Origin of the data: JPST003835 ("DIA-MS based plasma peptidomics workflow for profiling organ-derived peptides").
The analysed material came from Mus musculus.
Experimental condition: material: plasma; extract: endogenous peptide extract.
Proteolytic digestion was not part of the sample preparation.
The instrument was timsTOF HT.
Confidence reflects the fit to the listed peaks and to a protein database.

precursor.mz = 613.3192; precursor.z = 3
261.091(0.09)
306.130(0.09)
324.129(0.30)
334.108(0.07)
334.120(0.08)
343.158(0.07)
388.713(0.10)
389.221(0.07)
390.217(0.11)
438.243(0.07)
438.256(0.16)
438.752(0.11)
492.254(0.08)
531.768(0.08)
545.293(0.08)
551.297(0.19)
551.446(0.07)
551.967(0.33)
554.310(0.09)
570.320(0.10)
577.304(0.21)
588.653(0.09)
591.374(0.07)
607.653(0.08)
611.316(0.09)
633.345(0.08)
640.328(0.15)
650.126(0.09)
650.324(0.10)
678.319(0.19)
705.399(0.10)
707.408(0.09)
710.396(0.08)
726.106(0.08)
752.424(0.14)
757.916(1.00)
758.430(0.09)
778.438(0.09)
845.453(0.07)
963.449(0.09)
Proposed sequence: GEHPGLSIGDVAKKLGEM [0.90]
Formula: C79H132N22O26S
Precursor mass error: -2.5 ppm
Bond coverage: 7 of 17
Source protein: High mobility group protein B1 (Hmgb1, P63158)
Peak annotations:
ion	m/z
y2-H2O	261.091
b3	324.129
y7 2+	388.713
y8 2+	438.256
b11 2+	531.768
y16 3+	551.297
y5	577.304
precursor-NH3 3+	607.653
a7	650.324
b7	678.319
y6	705.399
y15 2+	757.916
y7-H2O	758.430
b10	963.449